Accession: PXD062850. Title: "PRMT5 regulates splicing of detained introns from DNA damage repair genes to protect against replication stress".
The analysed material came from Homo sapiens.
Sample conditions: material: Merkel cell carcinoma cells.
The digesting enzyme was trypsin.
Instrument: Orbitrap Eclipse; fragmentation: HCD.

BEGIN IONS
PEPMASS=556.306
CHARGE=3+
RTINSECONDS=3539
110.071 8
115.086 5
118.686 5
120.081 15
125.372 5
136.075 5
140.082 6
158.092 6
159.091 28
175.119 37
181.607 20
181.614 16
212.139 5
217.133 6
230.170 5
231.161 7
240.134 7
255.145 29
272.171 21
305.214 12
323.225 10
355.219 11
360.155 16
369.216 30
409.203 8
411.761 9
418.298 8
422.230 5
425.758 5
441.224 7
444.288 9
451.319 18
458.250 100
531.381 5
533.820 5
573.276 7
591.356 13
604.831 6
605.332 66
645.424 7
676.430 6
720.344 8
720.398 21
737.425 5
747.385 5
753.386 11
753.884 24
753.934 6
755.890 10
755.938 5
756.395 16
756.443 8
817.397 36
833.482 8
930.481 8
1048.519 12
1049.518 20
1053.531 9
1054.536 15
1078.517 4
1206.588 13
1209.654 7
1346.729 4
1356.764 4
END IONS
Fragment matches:
175.119	y1 +R
272.171	y2 +P
458.250	y3 +W
573.276	y4 +D
720.344	y5 +F
817.397	y6 +P
409.203	y6^2
930.481	y7 +L
1206.588	y9 +FE
231.161	b1^2 +[TMTpro]-R
737.425	b3 +FE
369.216	b3^2
425.758	b4^2 +L
1209.654	b7 +PFD
605.332	b7^2
158.092	y1-17
255.145	y2-17
441.224	y3-17
591.356	b2-17
720.398	b3-17
833.482	b4-17
360.155	internal-PFD
120.081	immonium F
159.091	immonium W
305.214	tag ion
Rank 1: [TMTpro]-RFELPFDWPR (confidence 99%)
Elemental formula: C74[13C]7H116N18[15N]2O18
Bond coverage: 8 of 9
Protein: Histone-lysine N-methyltransferase 2D (KMT2D, O14686)
Taxon: Homo sapiens
Observed mass: 1665.896 Da